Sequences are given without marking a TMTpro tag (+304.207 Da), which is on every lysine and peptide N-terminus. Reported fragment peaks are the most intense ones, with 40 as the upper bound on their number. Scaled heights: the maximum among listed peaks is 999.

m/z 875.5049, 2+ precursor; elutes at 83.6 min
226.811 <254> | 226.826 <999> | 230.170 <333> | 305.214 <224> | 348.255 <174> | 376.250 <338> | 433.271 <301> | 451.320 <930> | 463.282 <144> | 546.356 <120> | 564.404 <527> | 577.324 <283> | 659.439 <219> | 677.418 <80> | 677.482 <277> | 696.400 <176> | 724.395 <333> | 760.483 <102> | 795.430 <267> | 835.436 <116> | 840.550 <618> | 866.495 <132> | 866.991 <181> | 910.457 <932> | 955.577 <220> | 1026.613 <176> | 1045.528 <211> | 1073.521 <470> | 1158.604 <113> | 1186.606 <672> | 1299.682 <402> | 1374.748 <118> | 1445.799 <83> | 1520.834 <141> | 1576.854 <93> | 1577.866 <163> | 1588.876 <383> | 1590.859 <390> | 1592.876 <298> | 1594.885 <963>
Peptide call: ASNFADYLLK
Estimated confidence: firm, 99%
Other contenders: none
Modifications: only the fixed ones; Formula: C69[13C]14H130N14[15N]4O22; Precursor error: -0.3 ppm; Cleavages seen: 9 of 9; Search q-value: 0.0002; Observed mass: 1748.995 Da; Stretches of unproven order: none
Labelled peaks: 305.21 [tag ion]; 348.26 [a1]; 376.25 [b1]; 451.32 [y1]; 463.28 [b2]; 564.40 [y2]; 577.32 [b3]; 677.48 [y3]; 696.40 [a4]; 724.40 [b4]; 795.43 [b5]; 840.55 [y4]; 866.50 [prec-H2O++]; 866.99 [prec-NH3++]; 910.46 [b6]; 955.58 [y5]; 1026.61 [y6]; 1045.53 [a7]; 1073.52 [b7]; 1158.60 [a8]; 1186.61 [b8]; 1299.68 [b9]; 1374.75 [y9]

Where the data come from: Enzyme: trypsin. These spectra were measured on Orbitrap Fusion Lumos.